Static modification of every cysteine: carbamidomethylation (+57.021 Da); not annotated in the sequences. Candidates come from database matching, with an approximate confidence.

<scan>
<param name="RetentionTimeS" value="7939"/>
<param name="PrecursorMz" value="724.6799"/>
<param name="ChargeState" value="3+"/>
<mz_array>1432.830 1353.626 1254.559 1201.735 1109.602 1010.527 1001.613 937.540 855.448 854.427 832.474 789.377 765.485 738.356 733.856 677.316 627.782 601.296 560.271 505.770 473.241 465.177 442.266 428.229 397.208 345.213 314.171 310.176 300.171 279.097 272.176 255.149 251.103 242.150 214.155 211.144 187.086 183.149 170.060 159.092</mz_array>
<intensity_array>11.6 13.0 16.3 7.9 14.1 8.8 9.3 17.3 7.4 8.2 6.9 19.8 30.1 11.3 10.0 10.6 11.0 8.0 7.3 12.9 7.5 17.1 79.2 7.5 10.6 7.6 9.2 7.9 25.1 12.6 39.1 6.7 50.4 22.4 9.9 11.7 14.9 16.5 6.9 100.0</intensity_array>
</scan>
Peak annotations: 310.176 = y2 +YK, 473.241 = y3 +Y, 601.296 = y4 +Q, 738.356 = y5 +H, 1254.559 = y9, 627.782 = y9++, 1353.626 = y10 +V, 677.316 = y10++, 733.856 = y11++ +I, 854.427 = y13++ +LQ, 279.097 = b2 +DY, 465.177 = b3 +W, 789.377 = y12-NH3++, 251.103 = a2, 214.155 = LQ-CO internal, 242.150 = LQ internal, 428.229 = WLQ internal, 159.092 = imm W
Suggested sequence: DYWLQIVCENLHQYYK
Est. probability: 0.99
Also possible: none
Modifications: only the fixed ones
Molecular formula: C101H142N24O28S
Precursor error: +1.5 ppm
Cleavages seen: 9 of 15
Protein match: phosphoenolpyruvate carboxykinase (GTP) (NEMVEDRAFT_v1g103590, A7S418)
Residues: 582-597
Measured neutral mass: 2171.018 Da
Residues the ladder does not order: D1-Y2, L4-Q5, C8-L11, Y15-K16
Probably co-isolated: IWPLADYITVHVPLIPPTK, 3+, precursor 725.09. Ions: 300.171 = b2, 345.213 = y3, 442.266 = y4, 765.485 = y7, 1001.613 = y9, 1201.735 = y11

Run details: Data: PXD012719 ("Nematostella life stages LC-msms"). Material from Nematostella vectensis was analysed. Digestion: trypsin. Spectra were recorded on Q Exactive using HCD fragmentation.